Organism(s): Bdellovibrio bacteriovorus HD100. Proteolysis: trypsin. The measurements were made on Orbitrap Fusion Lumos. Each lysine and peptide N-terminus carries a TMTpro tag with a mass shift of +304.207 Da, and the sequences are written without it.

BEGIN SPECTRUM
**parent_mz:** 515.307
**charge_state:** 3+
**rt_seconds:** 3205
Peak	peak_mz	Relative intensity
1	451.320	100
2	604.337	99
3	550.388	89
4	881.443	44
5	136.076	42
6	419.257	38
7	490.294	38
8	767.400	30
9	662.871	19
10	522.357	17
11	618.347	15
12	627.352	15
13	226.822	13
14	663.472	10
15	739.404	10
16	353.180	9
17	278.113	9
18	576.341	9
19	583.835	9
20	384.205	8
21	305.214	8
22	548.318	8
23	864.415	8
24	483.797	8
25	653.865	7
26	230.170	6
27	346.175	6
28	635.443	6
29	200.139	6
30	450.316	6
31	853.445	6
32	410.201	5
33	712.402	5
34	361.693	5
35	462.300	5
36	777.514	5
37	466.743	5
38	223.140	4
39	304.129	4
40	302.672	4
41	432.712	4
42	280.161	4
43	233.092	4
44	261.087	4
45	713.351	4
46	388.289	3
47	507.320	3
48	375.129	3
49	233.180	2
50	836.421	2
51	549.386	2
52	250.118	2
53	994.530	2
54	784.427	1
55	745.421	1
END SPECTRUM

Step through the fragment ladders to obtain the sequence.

Since the precursor at m/z 515.307 has charge 3+, its neutral mass is 1542.899 Da.

y-ion ladder, read starting at the C-terminus, from H2O plus a proton (19.018):
y1 451.320: +432.302 = K(+304.21)
y2 550.388: +99.068 = V
y3 663.472: +113.084 = L/I
y4 777.514: +114.042 = N
MH+ exceeds the last y ion by 766.39, corresponding to a stretch of undetermined residues

b ladder (N-terminus first), start = proton (1.007):
b1 419.257: +418.250 = N with the terminal +304.21
b2 490.294: +71.037 = A
b3 604.337: +114.043 = N
b4 767.400: +163.063 = Y
b5 881.443: +114.043 = N
b6 994.530: +113.087 = L/I
The gap from the last b ion to the whole peptide (MH+, less water) is 531.37, which corresponds to possibly K(+304.21) + V

It matches NANYNIVK, which is 1542.902 Da by calculation. The ladders do not distinguish L from I.

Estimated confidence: high
Identified fragments:
451.320,y1
604.337,b3
550.388,y2
881.443,b5
136.076,imm Y
419.257,b1
490.294,b2
767.400,b4
663.472,y3
739.404,a4
278.113,internal NY
576.341,a3
305.214,cleaved tag
864.415,b5-NH3
853.445,a5
462.300,a2
777.514,y4
250.118,internal NY-CO
994.530,b6